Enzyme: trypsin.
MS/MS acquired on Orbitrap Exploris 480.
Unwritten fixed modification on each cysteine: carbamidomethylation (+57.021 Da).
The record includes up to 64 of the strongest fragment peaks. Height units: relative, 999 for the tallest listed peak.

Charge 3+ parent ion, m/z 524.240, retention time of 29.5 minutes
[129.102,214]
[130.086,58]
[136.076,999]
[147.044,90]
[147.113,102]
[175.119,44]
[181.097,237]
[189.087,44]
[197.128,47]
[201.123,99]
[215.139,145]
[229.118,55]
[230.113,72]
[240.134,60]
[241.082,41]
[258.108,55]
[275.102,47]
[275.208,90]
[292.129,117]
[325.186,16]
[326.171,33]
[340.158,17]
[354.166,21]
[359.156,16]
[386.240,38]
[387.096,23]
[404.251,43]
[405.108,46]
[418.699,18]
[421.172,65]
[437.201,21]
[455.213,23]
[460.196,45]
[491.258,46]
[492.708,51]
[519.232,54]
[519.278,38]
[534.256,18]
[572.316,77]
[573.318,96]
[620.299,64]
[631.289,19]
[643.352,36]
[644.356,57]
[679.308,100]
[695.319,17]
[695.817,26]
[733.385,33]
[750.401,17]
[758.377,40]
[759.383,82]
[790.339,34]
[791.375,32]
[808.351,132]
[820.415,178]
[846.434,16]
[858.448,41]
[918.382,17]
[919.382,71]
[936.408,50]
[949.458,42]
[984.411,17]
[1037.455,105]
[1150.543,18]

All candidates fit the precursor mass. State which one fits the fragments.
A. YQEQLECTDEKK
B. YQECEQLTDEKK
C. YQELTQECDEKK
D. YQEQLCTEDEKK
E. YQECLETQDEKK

The answer is YQELTQECDEKK, option C.

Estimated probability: 0.99
Matched peaks: y1-H2O = 129.102, y1-NH3 = 130.086, imm(Y) = 136.076, y1 = 147.113, internal-LT-H2O = 197.128, internal-LT = 215.139, internal-TQ = 230.113, internal-QE = 258.108, b2-NH3 = 275.102, y2 = 275.208, b2 = 292.129, y5++ = 340.158, internal-TQE = 359.156, y3-H2O = 386.240, internal-ECD-H2O = 387.096, y3 = 404.251, internal-ECD = 405.108, b3 = 421.172, y7-NH3++ = 460.196, y8++ = 519.232, y4 = 519.278, b4 = 534.256, y10-H2O++ = 631.289, y5 = 679.308, y11-H2O++ = 695.319, y11-NH3++ = 695.817, y6-H2O = 790.339, y6 = 808.351, y7-NH3 = 919.382, y7 = 936.408, y8 = 1037.455, y9 = 1150.543